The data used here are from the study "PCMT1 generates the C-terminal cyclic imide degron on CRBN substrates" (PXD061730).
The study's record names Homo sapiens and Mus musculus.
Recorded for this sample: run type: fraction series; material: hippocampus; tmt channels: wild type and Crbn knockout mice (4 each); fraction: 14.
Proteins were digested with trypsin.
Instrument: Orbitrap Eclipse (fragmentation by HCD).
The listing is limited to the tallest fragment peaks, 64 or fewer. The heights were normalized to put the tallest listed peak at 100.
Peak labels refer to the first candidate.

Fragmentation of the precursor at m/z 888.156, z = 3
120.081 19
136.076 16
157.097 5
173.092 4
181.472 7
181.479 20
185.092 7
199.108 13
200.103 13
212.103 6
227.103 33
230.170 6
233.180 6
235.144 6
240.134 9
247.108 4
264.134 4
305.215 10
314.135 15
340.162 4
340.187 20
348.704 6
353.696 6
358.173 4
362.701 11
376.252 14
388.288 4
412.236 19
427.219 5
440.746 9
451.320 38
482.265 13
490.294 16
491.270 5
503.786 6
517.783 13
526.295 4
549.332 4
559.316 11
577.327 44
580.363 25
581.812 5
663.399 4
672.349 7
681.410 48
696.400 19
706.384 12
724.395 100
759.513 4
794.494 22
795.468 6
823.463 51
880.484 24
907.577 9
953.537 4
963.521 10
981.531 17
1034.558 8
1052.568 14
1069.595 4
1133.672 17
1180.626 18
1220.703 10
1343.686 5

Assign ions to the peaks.
451.320	y1+
580.363	y2+
681.410	y3+
794.494	y4+
907.577	y5+
1133.672	y7+
1220.703	y8+
376.252	b1+
490.294	b2+
577.327	b3+
724.395	b4+
823.463	b5+
880.484	b6+
981.531	b7+
1052.568	b8+
1180.626	b9+
1343.686	b10+
663.399	y3-H2O+
559.316	b3-H2O+
706.384	b4-H2O+
963.521	b7-H2O+
1034.558	b8-H2O+
549.332	a3+
696.400	a4+
795.468	a5+
953.537	a7+
157.097	internal VG
173.092	internal TA
185.092	internal SP
199.108	internal PE-CO
200.103	internal AQ
227.103	internal PE
314.135	internal SPE
340.187	internal PEL
358.173	internal GTAQ
427.219	internal SPEL
120.081	F immonium
136.076	Y immonium
305.215	cleaved tag

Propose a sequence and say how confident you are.
(+304.21)-ANSFVGTAQYVSPELLTEK(+304.21), near certain, 99%

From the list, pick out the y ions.
y1, y2, y3, y4, y5, y7 and y8.

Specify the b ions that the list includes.
b1, b2, b3, b4, b5, b6, b7, b8, b9 and b10.